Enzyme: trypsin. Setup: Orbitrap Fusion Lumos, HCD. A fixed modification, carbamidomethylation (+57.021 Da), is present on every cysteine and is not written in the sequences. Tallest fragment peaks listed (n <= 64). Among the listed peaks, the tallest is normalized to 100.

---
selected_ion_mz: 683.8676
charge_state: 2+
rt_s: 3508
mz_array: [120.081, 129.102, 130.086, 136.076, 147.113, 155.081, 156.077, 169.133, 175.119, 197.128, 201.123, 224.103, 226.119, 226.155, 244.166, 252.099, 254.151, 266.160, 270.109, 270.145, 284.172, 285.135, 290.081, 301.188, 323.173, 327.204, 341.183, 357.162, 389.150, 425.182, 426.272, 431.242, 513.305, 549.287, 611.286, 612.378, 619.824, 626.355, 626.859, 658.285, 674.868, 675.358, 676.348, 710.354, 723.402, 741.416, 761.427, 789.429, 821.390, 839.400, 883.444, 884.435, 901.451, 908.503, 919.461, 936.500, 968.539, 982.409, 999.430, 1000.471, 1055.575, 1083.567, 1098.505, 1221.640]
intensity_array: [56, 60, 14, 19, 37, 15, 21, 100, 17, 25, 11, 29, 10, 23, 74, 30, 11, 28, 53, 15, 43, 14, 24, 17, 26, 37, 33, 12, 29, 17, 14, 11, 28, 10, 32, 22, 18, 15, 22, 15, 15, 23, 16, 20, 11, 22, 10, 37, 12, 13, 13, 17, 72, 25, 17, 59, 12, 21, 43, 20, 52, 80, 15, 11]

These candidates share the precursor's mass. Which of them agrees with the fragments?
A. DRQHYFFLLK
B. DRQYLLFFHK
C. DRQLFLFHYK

B. Count of matched b and y ions: 2 for A, 8 for B and 2 for C.

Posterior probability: 98%
Labelled peaks: y1 147.113; y2 284.172; y3 431.242; y9++ 626.355; b5 676.348; b6 789.429; b7 936.500; b8 1083.567; y1-H2O 129.102; y1-NH3 130.086; y2-H2O 266.160; b7-NH3 919.461; a7 908.503; a8 1055.575; precursor-H2O++ 674.868; precursor-NH3++ 675.358; F immonium 120.081; Y immonium 136.076; y9++ M+1 626.859